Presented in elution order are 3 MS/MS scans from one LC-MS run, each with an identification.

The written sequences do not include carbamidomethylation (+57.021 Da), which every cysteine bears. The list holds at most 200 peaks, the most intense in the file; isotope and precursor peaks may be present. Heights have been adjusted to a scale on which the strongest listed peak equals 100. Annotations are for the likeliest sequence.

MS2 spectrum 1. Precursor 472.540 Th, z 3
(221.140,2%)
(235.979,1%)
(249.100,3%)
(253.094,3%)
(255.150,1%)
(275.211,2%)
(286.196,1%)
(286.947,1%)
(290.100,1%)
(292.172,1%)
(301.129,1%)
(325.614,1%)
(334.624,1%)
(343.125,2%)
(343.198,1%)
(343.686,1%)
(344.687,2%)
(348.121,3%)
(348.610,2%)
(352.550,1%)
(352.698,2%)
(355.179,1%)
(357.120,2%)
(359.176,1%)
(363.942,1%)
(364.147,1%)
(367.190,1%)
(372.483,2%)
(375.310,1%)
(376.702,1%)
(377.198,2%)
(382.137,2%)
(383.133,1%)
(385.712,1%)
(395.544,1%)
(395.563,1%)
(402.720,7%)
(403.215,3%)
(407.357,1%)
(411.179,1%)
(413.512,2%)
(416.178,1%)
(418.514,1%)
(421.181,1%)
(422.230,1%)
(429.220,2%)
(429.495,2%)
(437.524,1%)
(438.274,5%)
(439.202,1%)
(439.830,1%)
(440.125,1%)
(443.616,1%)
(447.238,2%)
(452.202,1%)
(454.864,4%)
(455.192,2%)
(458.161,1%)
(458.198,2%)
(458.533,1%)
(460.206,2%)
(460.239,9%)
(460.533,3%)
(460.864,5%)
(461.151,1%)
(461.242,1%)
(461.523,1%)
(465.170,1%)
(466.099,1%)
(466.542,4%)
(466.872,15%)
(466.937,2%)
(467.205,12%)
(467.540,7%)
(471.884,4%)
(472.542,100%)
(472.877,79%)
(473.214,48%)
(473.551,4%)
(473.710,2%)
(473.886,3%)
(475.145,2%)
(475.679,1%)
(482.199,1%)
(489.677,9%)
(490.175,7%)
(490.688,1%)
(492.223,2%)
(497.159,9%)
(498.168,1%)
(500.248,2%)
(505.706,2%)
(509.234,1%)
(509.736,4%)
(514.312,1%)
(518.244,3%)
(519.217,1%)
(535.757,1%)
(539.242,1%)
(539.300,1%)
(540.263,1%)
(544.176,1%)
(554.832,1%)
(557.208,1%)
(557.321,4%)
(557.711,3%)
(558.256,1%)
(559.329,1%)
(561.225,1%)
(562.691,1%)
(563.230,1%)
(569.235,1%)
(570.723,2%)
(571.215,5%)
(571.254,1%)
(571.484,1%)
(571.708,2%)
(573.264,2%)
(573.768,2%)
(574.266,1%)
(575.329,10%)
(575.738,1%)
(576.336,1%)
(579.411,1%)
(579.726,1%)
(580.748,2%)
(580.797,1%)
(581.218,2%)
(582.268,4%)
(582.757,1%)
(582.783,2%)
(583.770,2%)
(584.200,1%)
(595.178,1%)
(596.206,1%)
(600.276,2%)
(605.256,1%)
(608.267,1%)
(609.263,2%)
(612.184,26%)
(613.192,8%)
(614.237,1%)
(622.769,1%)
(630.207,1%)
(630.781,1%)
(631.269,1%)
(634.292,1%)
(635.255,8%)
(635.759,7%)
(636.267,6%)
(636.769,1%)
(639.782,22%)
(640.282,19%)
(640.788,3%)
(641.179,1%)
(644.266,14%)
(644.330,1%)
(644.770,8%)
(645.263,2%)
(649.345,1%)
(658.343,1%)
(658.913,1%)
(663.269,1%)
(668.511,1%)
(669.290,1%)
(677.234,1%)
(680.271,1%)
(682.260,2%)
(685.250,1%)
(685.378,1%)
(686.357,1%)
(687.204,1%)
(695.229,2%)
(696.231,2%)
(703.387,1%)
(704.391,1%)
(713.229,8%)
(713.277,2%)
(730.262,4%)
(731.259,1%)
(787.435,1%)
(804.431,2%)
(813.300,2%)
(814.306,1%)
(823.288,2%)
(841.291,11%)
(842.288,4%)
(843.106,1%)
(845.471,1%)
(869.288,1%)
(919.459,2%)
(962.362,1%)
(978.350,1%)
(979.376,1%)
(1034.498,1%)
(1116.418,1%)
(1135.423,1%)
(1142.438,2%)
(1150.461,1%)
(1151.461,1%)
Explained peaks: 275.21 y2+, 438.27 y3+, 575.33 y4+, 703.39 y5+, 804.43 y6+, 402.72 y6++, 919.46 y7+, 460.24 y7++, 1034.50 y8+, 582.27 y9++, 639.78 y10++, 253.09 b2+, 382.14 b3+, 497.16 b4+, 612.18 b5+, 713.23 b6+, 357.12 b6++, 841.29 b7+, 978.35 b8+, 489.68 b8++, 571.22 b9++, 635.26 b10++, 557.32 y4-H2O+, 686.36 y5-NH3+, 343.69 y5-NH3++, 509.23 y8-NH3++, 573.26 y9-H2O++, 630.78 y10-H2O++, 631.27 y10-NH3++, 695.23 b6-H2O+, 348.12 b6-H2O++, 823.29 b7-H2O+, 562.69 b9-NH3++, 813.30 a7+, 466.54 precursor-H2O+++, 466.87 precursor-NH3+++, 472.54 precursor+++, 301.13 int HY, 429.22 int HYK, 461.15 int EDDT, 482.20 int DTQH, 467.21 precursor-NH3+++ 13C, 467.54 precursor-NH3+++ 13C2, 472.88 precursor+++ 13C, 473.21 precursor+++ 13C2, 473.55 precursor+++ 13C3, 490.18 b8++ 13C, 573.77 y9-H2O++ 13C, 574.27 y9-H2O++ 13C2, 576.34 y4+ 13C, 613.19 b5+ 13C, 635.76 b10++ 13C, 636.27 b10++ 13C2, 636.77 b10++ 13C3, 640.28 y10++ 13C, 640.79 y10++ 13C2, 696.23 b6-H2O+ 13C, 814.31 a7+ 13C, 842.29 b7+ 13C
Interpretation: HDEDDTQHYKK
Confidence: 0.90
Explained intensity: 72%

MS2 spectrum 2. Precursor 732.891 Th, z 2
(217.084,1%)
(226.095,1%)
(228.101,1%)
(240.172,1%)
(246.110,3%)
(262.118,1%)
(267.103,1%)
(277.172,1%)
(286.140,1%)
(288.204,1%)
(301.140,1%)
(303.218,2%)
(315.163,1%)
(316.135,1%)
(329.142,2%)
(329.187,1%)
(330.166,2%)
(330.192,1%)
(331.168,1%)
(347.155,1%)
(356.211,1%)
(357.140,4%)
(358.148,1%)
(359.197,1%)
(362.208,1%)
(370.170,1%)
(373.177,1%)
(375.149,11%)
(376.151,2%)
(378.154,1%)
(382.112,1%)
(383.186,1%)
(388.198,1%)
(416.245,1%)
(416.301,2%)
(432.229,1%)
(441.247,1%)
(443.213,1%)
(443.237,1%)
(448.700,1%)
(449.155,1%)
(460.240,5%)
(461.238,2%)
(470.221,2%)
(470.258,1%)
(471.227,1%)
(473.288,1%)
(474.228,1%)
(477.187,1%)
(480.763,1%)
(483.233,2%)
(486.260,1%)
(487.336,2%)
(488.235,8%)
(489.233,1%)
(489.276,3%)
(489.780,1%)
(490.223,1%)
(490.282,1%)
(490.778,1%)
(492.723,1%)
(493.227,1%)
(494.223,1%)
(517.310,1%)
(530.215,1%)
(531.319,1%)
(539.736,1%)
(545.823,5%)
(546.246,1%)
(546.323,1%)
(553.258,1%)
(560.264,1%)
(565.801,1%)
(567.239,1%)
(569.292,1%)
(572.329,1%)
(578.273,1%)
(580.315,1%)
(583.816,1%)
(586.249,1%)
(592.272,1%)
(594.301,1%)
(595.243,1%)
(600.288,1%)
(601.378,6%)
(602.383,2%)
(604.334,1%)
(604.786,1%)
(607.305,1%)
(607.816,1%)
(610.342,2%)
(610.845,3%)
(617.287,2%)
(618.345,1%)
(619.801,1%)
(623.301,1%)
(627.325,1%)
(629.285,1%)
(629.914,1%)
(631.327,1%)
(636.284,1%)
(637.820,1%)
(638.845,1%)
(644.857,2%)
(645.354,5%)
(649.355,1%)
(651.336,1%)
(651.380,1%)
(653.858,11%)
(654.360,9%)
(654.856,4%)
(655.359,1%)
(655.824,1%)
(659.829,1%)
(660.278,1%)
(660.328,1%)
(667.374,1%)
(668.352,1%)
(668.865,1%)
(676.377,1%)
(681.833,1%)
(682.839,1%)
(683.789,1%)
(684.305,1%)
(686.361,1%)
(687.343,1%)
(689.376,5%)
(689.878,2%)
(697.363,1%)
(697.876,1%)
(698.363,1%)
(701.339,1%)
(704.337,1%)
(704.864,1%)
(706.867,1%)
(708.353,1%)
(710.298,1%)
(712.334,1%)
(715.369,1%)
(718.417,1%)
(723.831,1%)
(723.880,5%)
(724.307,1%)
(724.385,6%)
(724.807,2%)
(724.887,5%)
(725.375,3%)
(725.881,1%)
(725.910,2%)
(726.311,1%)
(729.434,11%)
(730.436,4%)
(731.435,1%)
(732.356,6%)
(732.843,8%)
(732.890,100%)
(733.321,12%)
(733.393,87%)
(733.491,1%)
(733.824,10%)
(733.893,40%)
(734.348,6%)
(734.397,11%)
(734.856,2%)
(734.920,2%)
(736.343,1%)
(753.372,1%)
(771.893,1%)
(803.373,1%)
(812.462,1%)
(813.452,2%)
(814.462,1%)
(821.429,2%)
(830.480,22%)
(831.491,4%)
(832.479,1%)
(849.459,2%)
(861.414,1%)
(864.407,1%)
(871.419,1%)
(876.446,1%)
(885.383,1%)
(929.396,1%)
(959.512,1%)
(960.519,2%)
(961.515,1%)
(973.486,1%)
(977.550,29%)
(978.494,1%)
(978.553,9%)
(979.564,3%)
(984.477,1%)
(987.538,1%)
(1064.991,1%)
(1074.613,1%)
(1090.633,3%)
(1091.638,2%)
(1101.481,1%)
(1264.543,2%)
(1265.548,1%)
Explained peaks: 303.22 y2+, 416.30 y3+, 487.34 y4+, 601.38 y5+, 729.43 y6+, 830.48 y7+, 977.55 y8+, 489.28 y8++, 1090.63 y9+, 545.82 y9++, 610.34 y10++, 653.86 y11++, 689.38 y12++, 246.11 b3+, 375.15 b4+, 488.24 b5+, 736.34 b7+, 864.41 b8+, 659.83 b12++, 812.46 y7-H2O+, 813.45 y7-NH3+, 960.52 y8-NH3+, 480.76 y8-NH3++, 644.86 y11-H2O++, 645.35 y11-NH3++, 228.10 b3-H2O+, 357.14 b4-H2O+, 470.22 b5-H2O+, 617.29 b6-H2O+, 651.34 b12-NH3++, 347.16 a4+, 460.24 a5+, 708.35 a7+, 723.88 precursor-H2O++, 724.39 precursor-NH3++, 732.89 precursor++, 330.17 int SEI, 362.21 int IFT, 331.17 int SEI 13C, 376.15 b4+ 13C, 461.24 a5+ 13C, 471.23 b5-H2O+ 13C, 489.78 y8++ 13C, 490.28 y8++ 13C2, 546.32 y9++ 13C, 602.38 y5+ 13C, 610.85 y10++ 13C, 654.36 y11++ 13C, 654.86 y11++ 13C2, 655.36 y11++ 13C3, 660.33 b12++ 13C, 689.88 y12++ 13C, 724.89 precursor-NH3++ 13C, 730.44 y6+ 13C, 731.44 y6+ 13C2, 733.39 precursor++ 13C, 733.89 precursor++ 13C2, 734.40 precursor++ 13C3, 814.46 y7-NH3+ 13C, 961.52 y8-NH3+ 13C, 978.55 y8+ 13C, 979.56 y8+ 13C2, 1091.64 y9+ 13C
Interpretation: SASEIFTQNALRK
Confidence: 0.99
Explained intensity: 74%

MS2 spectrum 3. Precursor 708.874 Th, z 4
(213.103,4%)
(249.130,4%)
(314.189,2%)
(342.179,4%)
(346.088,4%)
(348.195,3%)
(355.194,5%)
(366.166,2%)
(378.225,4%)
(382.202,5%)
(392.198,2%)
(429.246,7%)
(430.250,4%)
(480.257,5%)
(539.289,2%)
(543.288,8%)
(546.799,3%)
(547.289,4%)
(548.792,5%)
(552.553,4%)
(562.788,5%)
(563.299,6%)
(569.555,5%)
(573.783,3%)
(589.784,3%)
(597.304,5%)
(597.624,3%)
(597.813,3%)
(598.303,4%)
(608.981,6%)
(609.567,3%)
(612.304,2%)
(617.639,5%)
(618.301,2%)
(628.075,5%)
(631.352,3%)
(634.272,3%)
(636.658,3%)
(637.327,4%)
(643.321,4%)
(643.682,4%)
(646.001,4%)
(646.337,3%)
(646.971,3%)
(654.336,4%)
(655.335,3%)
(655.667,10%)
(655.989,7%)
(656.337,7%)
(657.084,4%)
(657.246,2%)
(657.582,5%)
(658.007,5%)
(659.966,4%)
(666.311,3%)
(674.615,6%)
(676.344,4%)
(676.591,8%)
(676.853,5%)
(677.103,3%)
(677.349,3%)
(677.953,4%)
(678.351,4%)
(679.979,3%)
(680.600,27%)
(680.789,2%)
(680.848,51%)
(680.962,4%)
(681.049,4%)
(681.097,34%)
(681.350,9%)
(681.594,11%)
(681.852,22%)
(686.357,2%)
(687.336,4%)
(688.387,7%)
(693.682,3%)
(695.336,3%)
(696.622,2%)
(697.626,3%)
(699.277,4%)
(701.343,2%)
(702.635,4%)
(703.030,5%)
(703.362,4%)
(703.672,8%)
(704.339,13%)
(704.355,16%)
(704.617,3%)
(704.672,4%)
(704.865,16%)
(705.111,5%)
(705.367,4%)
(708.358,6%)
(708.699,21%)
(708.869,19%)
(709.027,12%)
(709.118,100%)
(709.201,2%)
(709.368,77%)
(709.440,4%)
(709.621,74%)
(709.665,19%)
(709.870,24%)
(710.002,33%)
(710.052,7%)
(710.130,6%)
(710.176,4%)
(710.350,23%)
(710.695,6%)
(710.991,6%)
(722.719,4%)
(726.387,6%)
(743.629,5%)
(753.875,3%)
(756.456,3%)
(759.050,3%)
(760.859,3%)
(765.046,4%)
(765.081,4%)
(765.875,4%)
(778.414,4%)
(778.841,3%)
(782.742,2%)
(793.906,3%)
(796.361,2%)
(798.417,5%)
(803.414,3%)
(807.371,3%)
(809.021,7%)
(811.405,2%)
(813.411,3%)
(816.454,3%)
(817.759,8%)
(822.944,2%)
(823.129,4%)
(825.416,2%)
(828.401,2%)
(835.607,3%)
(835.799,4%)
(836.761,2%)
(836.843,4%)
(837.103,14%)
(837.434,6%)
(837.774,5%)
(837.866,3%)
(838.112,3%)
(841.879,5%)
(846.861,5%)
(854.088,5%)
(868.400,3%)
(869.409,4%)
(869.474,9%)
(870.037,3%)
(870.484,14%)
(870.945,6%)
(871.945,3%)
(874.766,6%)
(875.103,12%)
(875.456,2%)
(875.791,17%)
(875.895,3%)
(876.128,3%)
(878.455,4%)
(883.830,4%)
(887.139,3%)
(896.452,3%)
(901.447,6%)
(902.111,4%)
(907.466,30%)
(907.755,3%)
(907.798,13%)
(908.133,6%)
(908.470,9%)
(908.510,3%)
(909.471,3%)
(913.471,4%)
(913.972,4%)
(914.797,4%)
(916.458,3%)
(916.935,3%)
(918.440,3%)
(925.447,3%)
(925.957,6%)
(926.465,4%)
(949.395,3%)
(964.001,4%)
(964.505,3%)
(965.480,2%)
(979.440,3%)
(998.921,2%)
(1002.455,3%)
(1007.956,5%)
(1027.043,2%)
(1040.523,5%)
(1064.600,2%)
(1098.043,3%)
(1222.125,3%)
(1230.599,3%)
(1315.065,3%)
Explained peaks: 429.25 y4+, 543.29 y5+, 378.23 y7++, 869.47 y8+, 547.29 y14+++, 870.95 y15++, 964.00 y16++, 817.76 y21+++, 836.76 y22+++, 874.77 y23+++, 656.34 y23++++, 680.60 y24++++, 382.20 b4+, 778.41 b8+, 546.80 b10++, 597.30 b11++, 654.34 b12++, 925.96 b16++, 617.64 b16+++, 811.41 y14-H2O++, 916.94 b16-H2O++, 704.36 precursor-H2O++++, 704.62 precursor-NH3++++, 708.87 precursor++++, 430.25 y4+ 13C, 680.85 y24++++ 13C, 681.10 y24++++ 13C2, 681.35 y24++++ 13C3, 875.10 y23+++ 13C, 926.47 b16++ 13C, 964.51 y16++ 13C
Interpretation: IPNGPIADKWTNYKDHINLVNPANK
Confidence: 0.90
Explained intensity: 20%

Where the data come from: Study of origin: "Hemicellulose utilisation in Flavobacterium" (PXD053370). Taxon: Flavobacterium sp. F52. Whole-cell proteomics of Flavobacterium strains grown on xyloglucan versus glucose as sole carbon source to identify the machinery for xyloglucan utilisation. Triplicate cultures were compared by label-free quantification, revealing an induced polysaccharide utilisation locus (XyGUL). Conditions of this sample: strain: DSM2064 (UW101); material: whole cells; medium: minimal A medium with xyloglucan. Proteins were digested with trypsin. Acquisition instrument: Orbitrap Fusion.